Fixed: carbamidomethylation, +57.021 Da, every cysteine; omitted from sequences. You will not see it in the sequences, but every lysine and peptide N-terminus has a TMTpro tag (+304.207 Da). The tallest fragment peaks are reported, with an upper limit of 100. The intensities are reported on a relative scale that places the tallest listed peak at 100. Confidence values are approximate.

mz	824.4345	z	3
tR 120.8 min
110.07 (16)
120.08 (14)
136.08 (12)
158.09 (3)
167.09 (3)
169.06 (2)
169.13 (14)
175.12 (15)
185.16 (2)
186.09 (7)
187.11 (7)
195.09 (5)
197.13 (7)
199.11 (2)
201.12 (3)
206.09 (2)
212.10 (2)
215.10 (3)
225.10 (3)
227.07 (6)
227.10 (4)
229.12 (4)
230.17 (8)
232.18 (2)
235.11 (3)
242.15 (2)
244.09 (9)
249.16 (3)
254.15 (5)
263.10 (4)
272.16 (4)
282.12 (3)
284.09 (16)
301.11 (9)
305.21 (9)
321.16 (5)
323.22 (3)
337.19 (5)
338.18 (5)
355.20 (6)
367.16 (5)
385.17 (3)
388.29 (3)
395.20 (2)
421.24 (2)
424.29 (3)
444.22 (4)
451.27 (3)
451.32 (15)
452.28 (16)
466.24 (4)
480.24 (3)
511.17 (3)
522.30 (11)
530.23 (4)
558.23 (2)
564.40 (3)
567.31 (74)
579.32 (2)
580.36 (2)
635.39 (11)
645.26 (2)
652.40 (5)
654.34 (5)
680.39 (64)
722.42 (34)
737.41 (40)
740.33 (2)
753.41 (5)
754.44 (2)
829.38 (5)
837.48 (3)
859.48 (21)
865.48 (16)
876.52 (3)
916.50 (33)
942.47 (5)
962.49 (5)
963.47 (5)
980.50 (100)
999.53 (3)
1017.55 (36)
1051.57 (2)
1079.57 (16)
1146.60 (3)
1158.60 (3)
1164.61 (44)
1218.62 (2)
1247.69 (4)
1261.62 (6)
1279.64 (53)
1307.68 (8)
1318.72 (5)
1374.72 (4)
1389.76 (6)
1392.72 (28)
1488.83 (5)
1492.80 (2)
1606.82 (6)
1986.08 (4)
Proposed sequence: FDLGQDVIDFTGHSLALYR [99%]
Modifications: only the fixed ones
Precursor mass error: -0.0 ppm
Intensity explained: 80%
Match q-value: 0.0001
Species: Mus musculus
Annotation: 980.50 is b6, 567.31 is b2, 680.39 is b3, 1279.64 is y11, 1164.61 is y10, 737.41 is b4, 1017.55 is y9, 722.42 is y6, 916.50 is y8, 1392.72 is y12, 859.48 is y7, 1079.57 is b7, 452.28 is b1, 110.07 is H immonium, 865.48 is b5, 175.12 is y1, 120.08 is F immonium, 136.08 is Y immonium, 635.39 is y5, 522.30 is y4, 244.09 is int QD, 301.11 is int GQD, 305.21 is tag ion, 1307.68 is b9, 187.11 is int DV-CO, 186.09 is int GQ, 1261.62 is y11-H2O, 1606.82 is y14, 963.47 is b6-NH3, 652.40 is a3, 962.49 is b6-H2O, 338.18 is y2, 254.15 is int SLA-H2O, 195.09 is int GH, 321.16 is y2-NH3, 263.10 is int DF, 272.16 is int SLA, 1374.72 is y12-H2O, 229.12 is int DL, 167.09 is int GH-CO, 424.29 is a1, 235.11 is int DF-CO, 1146.60 is y10-H2O, 158.09 is y1-NH3, 451.27 is y3, 225.10 is int HS, 201.12 is int SL, 999.53 is y9-H2O, 837.48 is a5, 215.10 is int DV, 282.12 is int GHS, 1051.57 is a7, 421.24 is y7-H2O++, 395.20 is int GHSL

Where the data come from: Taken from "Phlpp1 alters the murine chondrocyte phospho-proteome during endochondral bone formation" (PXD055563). The sample was prepared from Mus musculus. Sample conditions: material: chondrocytes; extract: total protein (unenriched); fraction: 10. Protease: trypsin. Acquisition was done on Orbitrap Fusion Lumos.